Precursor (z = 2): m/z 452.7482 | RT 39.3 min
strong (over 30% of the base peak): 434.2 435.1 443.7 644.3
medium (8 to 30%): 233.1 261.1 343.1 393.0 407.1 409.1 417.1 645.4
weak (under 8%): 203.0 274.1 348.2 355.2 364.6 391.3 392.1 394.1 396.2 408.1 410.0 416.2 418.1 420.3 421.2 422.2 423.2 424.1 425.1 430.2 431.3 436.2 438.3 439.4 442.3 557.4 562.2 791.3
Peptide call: LFSDVAPR
Confidence: 0.98
Mass error: +0.5 ppm
Bond coverage: 5 of 7
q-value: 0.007
Peaks accounted for: 443.7 p-H2O++, 644.3 y6+, 435.1 a4+, 233.1 a2+, 261.1 b2+, 645.4 y6+ isotope, 343.1 y3+, 557.4 y5+, 562.2 b5+, 442.3 y4+, 396.2 y7++, 348.2 b3+, 791.3 y7+

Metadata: Protein digestion was performed with trypsin. Instrument: LTQ Orbitrap Velos (fragmentation by CID). Fragment m/z values are accurate only to about 0.5.